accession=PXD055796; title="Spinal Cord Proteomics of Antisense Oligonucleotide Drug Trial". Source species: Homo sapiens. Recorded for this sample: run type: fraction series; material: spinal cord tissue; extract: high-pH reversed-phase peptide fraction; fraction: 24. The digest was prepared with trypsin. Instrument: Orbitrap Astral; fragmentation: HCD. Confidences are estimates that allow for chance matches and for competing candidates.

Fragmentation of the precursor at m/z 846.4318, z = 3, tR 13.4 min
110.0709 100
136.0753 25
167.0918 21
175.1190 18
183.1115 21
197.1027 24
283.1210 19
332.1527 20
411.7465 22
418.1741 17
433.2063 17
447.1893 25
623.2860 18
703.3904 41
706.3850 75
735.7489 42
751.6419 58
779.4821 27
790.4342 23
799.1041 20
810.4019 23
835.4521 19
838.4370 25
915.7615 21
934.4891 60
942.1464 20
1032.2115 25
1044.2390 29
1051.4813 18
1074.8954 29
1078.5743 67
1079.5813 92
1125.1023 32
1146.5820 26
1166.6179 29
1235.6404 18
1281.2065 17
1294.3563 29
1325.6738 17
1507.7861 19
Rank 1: [TMTpro]-SGWAIDPFGHSPTMAYLLNR (confidence 90%)
Elemental formula: C110[13C]7H174N28[15N]2O31S
Theoretical neutral mass: 2536.2858 Da
Cleavages seen: 5 of 19
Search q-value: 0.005
Taxon: Homo sapiens
Precursor neutral mass: 2536.274 Da
Order taken from the database: S1-A4, I5-D6, P7-G9, H10-S11, P12-N19
Peaks accounted for: 110.07 (imm(H)), 136.08 (imm(Y)), 175.12 (y1), 706.39 (b4), 934.49 (b6), 1078.57 (y9), 1235.64 (b9)